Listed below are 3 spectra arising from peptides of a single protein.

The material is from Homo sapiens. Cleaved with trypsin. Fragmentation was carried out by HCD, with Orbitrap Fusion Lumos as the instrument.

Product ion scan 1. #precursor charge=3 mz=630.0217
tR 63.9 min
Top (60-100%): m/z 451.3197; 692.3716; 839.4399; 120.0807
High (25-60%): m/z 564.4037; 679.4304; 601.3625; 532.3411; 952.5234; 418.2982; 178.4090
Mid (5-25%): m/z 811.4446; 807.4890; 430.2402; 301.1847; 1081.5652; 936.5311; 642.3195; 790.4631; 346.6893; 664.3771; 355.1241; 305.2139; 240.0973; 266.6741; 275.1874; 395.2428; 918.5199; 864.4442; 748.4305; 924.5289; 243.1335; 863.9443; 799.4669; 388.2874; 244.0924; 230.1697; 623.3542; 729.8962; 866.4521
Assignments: 120.0807 is immonium F | 243.1335 is internal-LE | 244.0924 is internal-QD | 305.2139 is intact tag | 395.2428 is y4-H2O²⁺ | 418.2982 is b1 | 451.3197 is y1 | 532.3411 is b2 | 564.4037 is y2 | 664.3771 is a3 | 679.4304 is y3 | 692.3716 is b3 | 790.4631 is y4-NH3 | 807.4890 is y4 | 811.4446 is a4 | 839.4399 is b4 | 918.5199 is y5-H2O | 924.5289 is a5 | 936.5311 is y5 | 952.5234 is b5 | 1081.5652 is b6
Candidate: [TMTpro]-LNC[Carbamidomethyl]FLEQDLK[TMTpro] (high)

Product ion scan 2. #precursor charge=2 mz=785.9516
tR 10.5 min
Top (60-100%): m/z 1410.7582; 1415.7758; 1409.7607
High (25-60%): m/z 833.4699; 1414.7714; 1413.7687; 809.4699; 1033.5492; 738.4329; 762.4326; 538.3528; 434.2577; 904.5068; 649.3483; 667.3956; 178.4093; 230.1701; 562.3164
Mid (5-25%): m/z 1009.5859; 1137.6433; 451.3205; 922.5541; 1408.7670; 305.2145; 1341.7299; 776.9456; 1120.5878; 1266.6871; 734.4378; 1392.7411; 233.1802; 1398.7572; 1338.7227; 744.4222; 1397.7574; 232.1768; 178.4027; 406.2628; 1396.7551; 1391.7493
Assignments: 305.2145 is intact tag | 406.2628 is a1 | 434.2577 is b1 | 451.3205 is y1 | 538.3528 is y2 | 562.3164 is b2 | 649.3483 is b3 | 667.3956 is y3 | 734.4378 is a4 | 738.4329 is y4 | 744.4222 is b4-H2O | 762.4326 is b4 | 776.9456 is precursor-H2O²⁺ | 809.4699 is y5 | 833.4699 is b5 | 904.5068 is b6 | 922.5541 is y6 | 1009.5859 is y7 | 1033.5492 is b7 | 1120.5878 is b8 | 1137.6433 is y8
Candidate: [TMTpro]-EQSLAAESK[TMTpro] (high)

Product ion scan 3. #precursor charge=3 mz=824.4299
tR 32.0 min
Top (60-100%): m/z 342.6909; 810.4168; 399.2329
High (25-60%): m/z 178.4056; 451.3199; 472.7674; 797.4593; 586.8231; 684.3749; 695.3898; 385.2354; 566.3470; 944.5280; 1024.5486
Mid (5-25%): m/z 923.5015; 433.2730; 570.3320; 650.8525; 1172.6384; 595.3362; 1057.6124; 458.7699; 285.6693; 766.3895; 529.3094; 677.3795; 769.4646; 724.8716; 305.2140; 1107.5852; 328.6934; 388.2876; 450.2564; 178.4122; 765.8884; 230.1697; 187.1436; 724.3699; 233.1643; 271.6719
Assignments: 285.6693 is b2²⁺ | 305.2140 is intact tag | 342.6909 is b3²⁺ | 399.2329 is b4²⁺ | 433.2730 is b1 | 451.3199 is y1 | 472.7674 is b5²⁺ | 529.3094 is b6²⁺ | 566.3470 is y2 | 570.3320 is b2 | 586.8231 is b7²⁺ | 650.8525 is b8²⁺ | 677.3795 is y3-H2O | 684.3749 is b3 | 695.3898 is y3 | 724.3699 is b9²⁺ | 724.8716 is b9²⁺+i | 765.8884 is b10-H2O²⁺ | 766.3895 is b10-H2O²⁺+i | 769.4646 is a4 | 797.4593 is b4 | 810.4168 is y4 | 923.5015 is y5 | 944.5280 is b5 | 1024.5486 is y6 | 1057.6124 is b6 | 1107.5852 is y7-CH4SO | 1172.6384 is b7
Candidate: [TMTpro]-QHNIFLDQM[Oxidation]TIDEDK[TMTpro] (high)

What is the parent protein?
Kinesin-like protein KIF11 (KIF11, P52732).

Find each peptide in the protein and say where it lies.
EQSLAAESK (610-618), QHNIFLDQMTIDEDK (876-890), LNCFLEQDLK (909-918).

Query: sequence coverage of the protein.
Coverage = 34/1056 residues = 3%.